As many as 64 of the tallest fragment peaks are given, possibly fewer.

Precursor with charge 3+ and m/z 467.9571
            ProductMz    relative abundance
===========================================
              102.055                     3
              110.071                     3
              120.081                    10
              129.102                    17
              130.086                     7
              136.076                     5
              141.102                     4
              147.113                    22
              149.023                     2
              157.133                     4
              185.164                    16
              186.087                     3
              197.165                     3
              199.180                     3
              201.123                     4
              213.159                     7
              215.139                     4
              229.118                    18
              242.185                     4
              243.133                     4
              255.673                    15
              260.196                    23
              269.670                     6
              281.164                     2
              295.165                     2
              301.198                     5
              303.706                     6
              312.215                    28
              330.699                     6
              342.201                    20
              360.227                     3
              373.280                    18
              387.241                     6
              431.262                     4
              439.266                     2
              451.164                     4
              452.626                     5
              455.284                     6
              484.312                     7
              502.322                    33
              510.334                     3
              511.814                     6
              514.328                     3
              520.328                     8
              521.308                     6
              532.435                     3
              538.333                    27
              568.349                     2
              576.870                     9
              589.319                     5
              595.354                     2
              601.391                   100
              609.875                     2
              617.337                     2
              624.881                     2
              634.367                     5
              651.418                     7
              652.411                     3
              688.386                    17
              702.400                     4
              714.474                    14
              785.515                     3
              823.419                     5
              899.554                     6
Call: VLK(hex)NAIVEILK (90%)
Modified residues: a hexose on K3 | Calculated monoisotopic mass: 1400.8490 Da | Mass error: +0.3 ppm | Share of listed intensity explained: 63% | Bonds covered: 9 of 10 | Precursor neutral mass: 1400.849 Da | Stretches of unproven order: V1-L2
Assigned peaks: y1 at 147.113, y2 at 260.196, y3 at 373.280, y4 at 502.322, y5 at 601.391, y5++ at 301.198, y6 at 714.474, y7 at 785.515, y8 at 899.554, y9++ at 595.354, b2 at 213.159, b5 at 688.386, y1-H2O at 129.102, y1-NH3 at 130.086, y2-H2O at 242.185, y4-H2O at 484.312, a2 at 185.164, int NA at 186.087, int VE-CO at 201.123, int EI-CO at 215.139, int VE at 229.118, int EI at 243.133, int IVE at 342.201, int IVEI at 455.284, int LK(hex)NA at 589.319, immonium E at 102.055

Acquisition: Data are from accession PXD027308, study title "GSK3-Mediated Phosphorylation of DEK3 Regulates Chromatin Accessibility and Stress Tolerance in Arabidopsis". Taxonomy: Arabidopsis thaliana. Experimental condition: material: seedling nuclei; time: 10 days old; genotype: DEK3 T313D-GFP (phospho-mimic); treatment: GFP immunoprecipitation; extract: anti-GFP pull-down of cross-linked nuclear extract. Proteolysis: trypsin. The peptide ions were fragmented by HCD; the mass spectrometer was Q Exactive.